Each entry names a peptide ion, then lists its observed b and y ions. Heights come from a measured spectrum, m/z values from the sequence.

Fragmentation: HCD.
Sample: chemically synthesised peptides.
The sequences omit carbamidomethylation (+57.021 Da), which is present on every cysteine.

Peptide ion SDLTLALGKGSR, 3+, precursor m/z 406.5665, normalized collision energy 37
m=902.542 i=11 <y9>
m=801.494 i=25 <y8>
m=688.410 i=93 <y7>
m=617.373 i=63 <y6>
m=504.289 i=100 <y5>
m=451.775 i=6 <y9^2>
m=447.267 i=14 <y4>
m=401.251 i=8 <y8^2>
m=344.709 i=20 <y7^2>
m=319.172 i=25 <y3>
m=316.150 i=1 <b3>
m=309.190 i=18 <y6^2>
m=262.151 i=3 <y2>
m=252.648 i=10 <y5^2>
m=224.137 i=4 <y4^2>
m=203.066 i=24 <b2>
m=175.119 i=15 <y1>

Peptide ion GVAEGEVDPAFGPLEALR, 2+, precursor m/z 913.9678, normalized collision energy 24
m=1652.817 i=1 <b17>
m=1599.801 i=2 <y15>
m=1470.759 i=13 <y14>
m=1468.695 i=2 <b15>
m=1413.737 i=5 <y13>
m=1284.695 i=23 <y12>
m=1185.626 i=58 <y11>
m=1129.516 i=3 <b12>
m=1072.495 i=14 <b11>
m=1070.599 i=100 <y10>
m=973.547 i=5 <y9>
m=925.426 i=7 <b10>
m=902.509 i=15 <y8>
m=835.923 i=13 <y16^2>
m=800.404 i=8 <y15^2>
m=757.336 i=33 <b8>
m=755.441 i=37 <y7>
m=735.883 i=5 <y14^2>
m=698.420 i=9 <y6>
m=642.309 i=25 <b7>
m=593.317 i=2 <y11^2>
m=543.241 i=20 <b6>
m=535.803 i=5 <y10^2>
m=488.283 i=3 <y4>
m=414.198 i=4 <b5>
m=359.240 i=8 <y3>
m=357.177 i=10 <b4>
m=288.203 i=3 <y2>
m=228.134 i=7 <b3>
m=175.119 i=5 <y1>
m=157.097 i=3 <b2>

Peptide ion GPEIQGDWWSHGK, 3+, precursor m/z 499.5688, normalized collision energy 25
m=1100.491 i=3 <y9>
m=972.432 i=30 <y8>
m=883.394 i=9 <b8>
m=800.384 i=18 <y6>
m=697.315 i=12 <b7>
m=671.812 i=98 <y11^2>
m=614.305 i=38 <y5>
m=607.291 i=100 <y10^2>
m=550.749 i=56 <y9^2>
m=525.267 i=9 <b5>
m=486.720 i=41 <y8^2>
m=458.209 i=3 <y7^2>
m=428.225 i=45 <y4>
m=400.696 i=37 <y6^2>
m=397.208 i=13 <b4>
m=341.193 i=9 <y3>
m=307.656 i=4 <y5^2>
m=284.124 i=60 <b3>
m=204.134 i=14 <y2>
m=155.081 i=49 <b2>
m=147.113 i=4 <y1>

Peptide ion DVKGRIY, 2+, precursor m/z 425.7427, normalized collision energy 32
m=735.451 i=2 <y6>
m=636.383 i=100 <y5>
m=556.320 i=2 <b5>
m=508.288 i=97 <y4>
m=451.266 i=3 <y3>
m=368.229 i=20 <y6^2>
m=318.695 i=33 <y5^2>
m=295.165 i=2 <y2>
m=278.664 i=4 <b5^2>
m=215.103 i=5 <b2>
m=182.081 i=6 <y1>

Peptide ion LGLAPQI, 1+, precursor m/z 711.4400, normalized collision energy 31
m=580.345 i=3 <b6>
m=452.287 i=2 <b5>
m=428.250 i=7 <y4>
m=357.213 i=100 <y3>
m=355.234 i=4 <b4>
m=284.197 i=14 <b3>
m=260.160 i=9 <y2>
m=171.113 i=2 <b2>

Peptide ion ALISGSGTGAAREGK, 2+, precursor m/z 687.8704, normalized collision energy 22
m=1077.528 i=1 <y12>
m=688.374 i=100 <y7>
m=595.810 i=2 <y13^2>
m=539.268 i=1 <y12^2>

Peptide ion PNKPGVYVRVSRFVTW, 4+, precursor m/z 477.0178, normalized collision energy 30
m=783.433 i=100 <y13^2>
m=734.907 i=19 <y12^2>
m=706.396 i=8 <y11^2>
m=656.862 i=50 <y10^2>
m=603.337 i=22 <y15^3>
m=593.341 i=6 <b6>
m=575.330 i=11 <y9^2>
m=567.658 i=22 <b15^3>
m=565.323 i=8 <y14^3>
m=533.975 i=6 <b14^3>
m=522.624 i=17 <y13^3>
m=340.198 i=8 <b3>
m=306.145 i=8 <y2>
m=297.174 i=3 <b6^2>
m=212.103 i=22 <b2>
m=205.097 i=19 <y1>

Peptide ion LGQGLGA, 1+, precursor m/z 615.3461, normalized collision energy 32
m=502.262 i=10 <y6>
m=469.277 i=33 <b5>
m=445.241 i=15 <y5>
m=356.193 i=100 <b4>
m=317.182 i=15 <y4>
m=299.171 i=86 <b3>
m=260.160 i=13 <y3>
m=171.113 i=51 <b2>
m=147.076 i=29 <y2>

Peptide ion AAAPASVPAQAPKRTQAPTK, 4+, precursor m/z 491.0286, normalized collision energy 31
m=1026.605 i=3 <y9>
m=825.968 i=12 <y16^2>
m=790.449 i=21 <y15^2>
m=746.933 i=5 <y14^2>
m=697.399 i=100 <y13^2>
m=648.873 i=7 <y12^2>
m=613.354 i=9 <y11^2>
m=583.332 i=29 <y17^3>
m=550.981 i=3 <y16^3>
m=549.325 i=10 <y10^2>
m=527.302 i=2 <y15^3>
m=513.806 i=16 <y9^2>
m=498.291 i=5 <y14^3>
m=469.241 i=1 <b6>
m=465.269 i=49 <y13^3>
m=416.250 i=2 <y4>
m=366.552 i=1 <y10^3>
m=345.213 i=6 <y3>
m=342.873 i=4 <y9^3>
m=311.171 i=2 <b4>
m=214.119 i=13 <b3>
m=147.113 i=3 <y1>
m=143.081 i=40 <b2>

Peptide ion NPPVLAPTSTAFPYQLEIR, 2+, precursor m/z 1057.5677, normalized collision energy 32
m=1903.032 i=2 <y17>
m=1706.911 i=6 <y15>
m=1593.827 i=23 <y14>
m=1522.790 i=100 <y13>
m=1425.737 i=6 <y12>
m=1324.690 i=10 <y11>
m=1237.658 i=11 <y10>
m=1196.631 i=2 <b12>
m=1136.610 i=15 <y9>
m=1065.573 i=19 <y8>
m=1049.563 i=11 <b11>
m=1000.546 i=49 <y18^2>
m=952.020 i=4 <y17^2>
m=918.504 i=50 <y7>
m=797.417 i=6 <y14^2>
m=761.899 i=7 <y13^2>
m=658.388 i=5 <y5>
m=592.345 i=73 <b6>
m=530.330 i=6 <y4>
m=521.308 i=45 <b5>
m=417.246 i=7 <y3>
m=408.224 i=46 <b4>
m=309.156 i=39 <b3>
m=288.203 i=17 <y2>
m=212.103 i=30 <b2>
m=175.119 i=8 <y1>

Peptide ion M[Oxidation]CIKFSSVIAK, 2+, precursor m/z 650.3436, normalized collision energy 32
m=1153.574 i=6 <b10>
m=1152.645 i=3 <y10>
m=1082.537 i=9 <b9>
m=992.614 i=29 <y9>
m=969.453 i=42 <b8>
m=879.530 i=52 <y8>
m=870.385 i=15 <b7>
m=783.353 i=5 <b6>
m=751.435 i=51 <y7>
m=696.321 i=11 <b5>
m=604.366 i=22 <y6>
m=576.826 i=11 <y10^2>
m=541.772 i=3 <b9^2>
m=517.334 i=7 <y5>
m=496.811 i=2 <y9^2>
m=485.230 i=9 <b8^2>
m=440.269 i=4 <y8^2>
m=435.696 i=5 <b7^2>
m=430.302 i=5 <y4>
m=421.157 i=51 <b3>
m=331.234 i=29 <y3>
m=308.073 i=54 <b2>
m=218.150 i=100 <y2>
m=147.113 i=61 <y1>

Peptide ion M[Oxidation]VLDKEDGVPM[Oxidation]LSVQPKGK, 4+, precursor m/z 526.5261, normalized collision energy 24
m=1003.477 i=14 <b9>
m=904.408 i=13 <b8>
m=856.525 i=4 <y8>
m=847.387 i=1 <b7>
m=743.441 i=5 <y7>
m=732.360 i=2 <b6>
m=686.369 i=2 <y13^2>
m=680.828 i=1 <b12^2>
m=656.409 i=8 <y6>
m=652.687 i=4 <y18^3>
m=628.855 i=2 <y12^2>
m=624.286 i=5 <b11^2>
m=619.664 i=31 <y17^3>
m=581.970 i=4 <y16^3>
m=557.341 i=5 <y5>
m=550.810 i=100 <y10^2>
m=543.627 i=1 <y15^3>
m=502.284 i=2 <y9^2>
m=502.242 i=10 <b9^2>
m=475.222 i=1 <b4>
m=452.708 i=5 <b8^2>
m=429.282 i=12 <y4>
m=428.766 i=2 <y8^2>
m=424.197 i=4 <b7^2>
m=372.224 i=2 <y7^2>
m=367.543 i=67 <y10^3>
m=360.195 i=3 <b3>
m=328.708 i=2 <y6^2>
m=247.111 i=7 <b2>
m=215.145 i=2 <y4^2>
m=204.134 i=2 <y2>

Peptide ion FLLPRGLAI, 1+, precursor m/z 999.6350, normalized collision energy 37
m=868.540 i=8 <b8>
m=852.567 i=4 <y8>
m=797.503 i=10 <b7>
m=739.482 i=13 <y7>
m=684.419 i=11 <b6>
m=627.398 i=33 <b5>
m=626.398 i=63 <y6>
m=529.346 i=7 <y5>
m=471.297 i=4 <b4>
m=374.244 i=11 <b3>
m=261.160 i=100 <b2>
m=203.139 i=5 <y2>